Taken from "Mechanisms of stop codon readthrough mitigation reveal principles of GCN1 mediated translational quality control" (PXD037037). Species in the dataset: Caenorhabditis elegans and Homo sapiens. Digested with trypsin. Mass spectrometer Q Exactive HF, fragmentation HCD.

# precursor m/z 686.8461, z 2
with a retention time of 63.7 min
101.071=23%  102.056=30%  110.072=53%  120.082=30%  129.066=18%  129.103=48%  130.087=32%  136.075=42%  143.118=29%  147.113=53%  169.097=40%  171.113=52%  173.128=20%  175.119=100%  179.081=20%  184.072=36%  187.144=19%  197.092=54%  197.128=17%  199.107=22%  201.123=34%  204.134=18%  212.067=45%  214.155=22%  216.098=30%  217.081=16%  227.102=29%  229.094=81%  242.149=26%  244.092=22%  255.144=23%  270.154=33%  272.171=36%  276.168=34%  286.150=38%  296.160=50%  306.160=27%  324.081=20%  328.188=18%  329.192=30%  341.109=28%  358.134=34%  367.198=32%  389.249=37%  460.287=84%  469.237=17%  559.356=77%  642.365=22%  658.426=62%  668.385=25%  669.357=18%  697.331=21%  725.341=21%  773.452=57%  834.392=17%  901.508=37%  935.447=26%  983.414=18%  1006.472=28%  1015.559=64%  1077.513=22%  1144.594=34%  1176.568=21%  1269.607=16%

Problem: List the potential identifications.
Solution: {"NNENQDVVALTR": 0.99}

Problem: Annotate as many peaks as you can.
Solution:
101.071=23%[imm(Q)]  102.056=30%[imm(E)]  110.072=53%[?]  120.082=30%[?]  129.066=18%[?]  129.103=48%[?]  130.087=32%[?]  136.075=42%[?]  143.118=29%[?]  147.113=53%[?]  169.097=40%[?]  171.113=52%[?]  173.128=20%[?]  175.119=100%[y1]  179.081=20%[?]  184.072=36%[?]  187.144=19%[?]  197.092=54%[?]  197.128=17%[?]  199.107=22%[?]  201.123=34%[?]  204.134=18%[?]  212.067=45%[b2-NH3]  214.155=22%[?]  216.098=30%[?]  217.081=16%[?]  227.102=29%[?]  229.094=81%[b2]  242.149=26%[?]  244.092=22%[?]  255.144=23%[?]  270.154=33%[?]  272.171=36%[?]  276.168=34%[y2]  286.150=38%[?]  296.160=50%[?]  306.160=27%[?]  324.081=20%[?]  328.188=18%[?]  329.192=30%[?]  341.109=28%[b3-NH3]  358.134=34%[b3]  367.198=32%[?]  389.249=37%[y3]  460.287=84%[y4]  469.237=17%[?]  559.356=77%[y5]  642.365=22%[?]  658.426=62%[y6]  668.385=25%[?]  669.357=18%[?]  697.331=21%[?]  725.341=21%[?]  773.452=57%[y7]  834.392=17%[?]  901.508=37%[y8]  935.447=26%[?]  983.414=18%[?]  1006.472=28%[?]  1015.559=64%[y9]  1077.513=22%[?]  1144.594=34%[y10]  1176.568=21%[?]  1269.607=16%[?]

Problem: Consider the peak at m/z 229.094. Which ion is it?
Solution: Ion b2 is the peak at m/z 229.094: the first 2 residues (NN), charge 1+.